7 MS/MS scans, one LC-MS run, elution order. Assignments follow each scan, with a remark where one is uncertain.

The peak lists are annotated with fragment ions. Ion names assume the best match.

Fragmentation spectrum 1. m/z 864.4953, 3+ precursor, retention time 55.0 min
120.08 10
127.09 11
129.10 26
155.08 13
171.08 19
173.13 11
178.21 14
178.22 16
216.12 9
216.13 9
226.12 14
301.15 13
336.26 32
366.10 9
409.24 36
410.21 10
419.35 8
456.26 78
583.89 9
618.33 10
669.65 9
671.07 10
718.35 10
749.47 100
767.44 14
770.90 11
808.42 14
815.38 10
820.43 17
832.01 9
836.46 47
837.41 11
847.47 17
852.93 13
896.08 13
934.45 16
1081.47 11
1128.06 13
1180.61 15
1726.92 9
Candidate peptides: not identified

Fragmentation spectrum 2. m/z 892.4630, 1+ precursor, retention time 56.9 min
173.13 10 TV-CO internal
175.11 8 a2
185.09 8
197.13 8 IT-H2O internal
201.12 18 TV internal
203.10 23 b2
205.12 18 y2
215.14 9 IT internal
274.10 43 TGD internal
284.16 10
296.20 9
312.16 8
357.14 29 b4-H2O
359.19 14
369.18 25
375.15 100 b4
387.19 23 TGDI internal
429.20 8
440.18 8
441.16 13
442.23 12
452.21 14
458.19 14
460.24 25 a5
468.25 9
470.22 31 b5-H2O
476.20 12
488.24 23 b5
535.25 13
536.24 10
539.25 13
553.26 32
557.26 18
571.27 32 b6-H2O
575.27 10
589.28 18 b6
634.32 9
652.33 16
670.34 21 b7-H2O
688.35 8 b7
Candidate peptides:
  TTGDITVSV 95%
Precursor error: +0.9 ppm; Protein's organism: Homo sapiens

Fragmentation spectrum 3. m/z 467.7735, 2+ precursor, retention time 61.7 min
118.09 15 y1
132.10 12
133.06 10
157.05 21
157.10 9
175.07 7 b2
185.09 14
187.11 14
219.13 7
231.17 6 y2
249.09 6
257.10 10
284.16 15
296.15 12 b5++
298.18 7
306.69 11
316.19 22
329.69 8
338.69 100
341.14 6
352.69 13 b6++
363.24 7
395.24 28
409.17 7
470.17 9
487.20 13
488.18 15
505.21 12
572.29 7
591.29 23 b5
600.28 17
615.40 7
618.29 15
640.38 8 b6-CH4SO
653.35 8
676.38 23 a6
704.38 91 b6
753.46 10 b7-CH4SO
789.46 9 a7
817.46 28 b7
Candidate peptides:
  SSLRM(ox)LIV 75%

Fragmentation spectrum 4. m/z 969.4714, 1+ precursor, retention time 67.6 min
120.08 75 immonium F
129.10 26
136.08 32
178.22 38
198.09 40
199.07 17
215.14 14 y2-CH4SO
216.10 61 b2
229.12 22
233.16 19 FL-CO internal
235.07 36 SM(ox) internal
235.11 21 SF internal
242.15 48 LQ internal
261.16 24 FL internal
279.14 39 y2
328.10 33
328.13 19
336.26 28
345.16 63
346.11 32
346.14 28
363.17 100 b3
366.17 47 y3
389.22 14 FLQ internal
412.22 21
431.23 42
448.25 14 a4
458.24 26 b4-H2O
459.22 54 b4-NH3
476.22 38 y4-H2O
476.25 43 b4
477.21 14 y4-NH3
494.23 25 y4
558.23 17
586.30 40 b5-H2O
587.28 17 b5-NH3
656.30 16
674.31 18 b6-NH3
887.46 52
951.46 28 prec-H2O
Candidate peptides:
  QSFLQSM(ox)I 99%
Precursor error: +0.4 ppm; Protein's organism: Homo sapiens

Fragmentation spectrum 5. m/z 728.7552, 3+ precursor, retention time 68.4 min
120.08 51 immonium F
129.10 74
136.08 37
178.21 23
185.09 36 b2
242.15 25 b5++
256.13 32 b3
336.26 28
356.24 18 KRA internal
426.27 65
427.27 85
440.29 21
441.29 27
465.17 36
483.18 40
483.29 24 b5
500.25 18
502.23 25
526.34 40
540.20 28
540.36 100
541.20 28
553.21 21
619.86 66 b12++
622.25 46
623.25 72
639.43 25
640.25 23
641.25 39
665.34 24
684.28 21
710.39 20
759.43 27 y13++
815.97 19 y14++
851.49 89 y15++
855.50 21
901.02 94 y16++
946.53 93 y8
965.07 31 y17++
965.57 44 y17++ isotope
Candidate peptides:
  (ac)-AAAKVALTKRADPAELRTIF 90%
Precursor error: +0.5 ppm; Protein's organism: Homo sapiens

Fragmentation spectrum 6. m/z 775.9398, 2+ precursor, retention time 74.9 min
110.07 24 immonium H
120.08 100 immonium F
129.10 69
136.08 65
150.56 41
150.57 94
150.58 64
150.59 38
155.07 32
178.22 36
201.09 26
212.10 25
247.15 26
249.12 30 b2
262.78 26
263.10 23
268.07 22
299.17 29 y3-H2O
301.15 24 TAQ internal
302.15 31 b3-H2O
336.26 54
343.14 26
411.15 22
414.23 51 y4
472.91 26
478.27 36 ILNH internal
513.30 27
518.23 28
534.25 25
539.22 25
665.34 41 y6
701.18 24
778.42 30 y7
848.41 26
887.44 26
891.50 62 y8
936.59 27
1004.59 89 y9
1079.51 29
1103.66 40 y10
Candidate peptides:
  FTAQVIILNHPGQI 99%
Precursor error: +2.2 ppm

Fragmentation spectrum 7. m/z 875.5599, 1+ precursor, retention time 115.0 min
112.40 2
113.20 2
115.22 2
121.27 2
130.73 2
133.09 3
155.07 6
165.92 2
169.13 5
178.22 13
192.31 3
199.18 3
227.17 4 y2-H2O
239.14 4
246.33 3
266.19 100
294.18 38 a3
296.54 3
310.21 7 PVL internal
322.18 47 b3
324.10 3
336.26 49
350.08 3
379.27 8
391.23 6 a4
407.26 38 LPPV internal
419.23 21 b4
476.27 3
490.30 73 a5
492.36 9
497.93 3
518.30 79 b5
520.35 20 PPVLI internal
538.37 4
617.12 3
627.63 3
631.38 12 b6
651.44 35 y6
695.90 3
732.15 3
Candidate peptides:
  (pyro)-QLPPVLII 90%
Precursor error: -0.2 ppm; Protein's organism: Homo sapiens

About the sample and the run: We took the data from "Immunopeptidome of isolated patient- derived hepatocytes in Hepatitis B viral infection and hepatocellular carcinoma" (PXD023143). Origin (species): Homo sapiens. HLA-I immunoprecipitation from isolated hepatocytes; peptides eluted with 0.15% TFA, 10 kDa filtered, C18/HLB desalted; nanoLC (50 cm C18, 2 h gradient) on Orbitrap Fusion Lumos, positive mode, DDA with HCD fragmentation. Conditions of this sample: extract: HLA-I bound peptides (immunoprecipitation). No enzymatic digestion preceded the measurement of these peptides. Fragmentation by HCD; spectra measured on Orbitrap Fusion Lumos.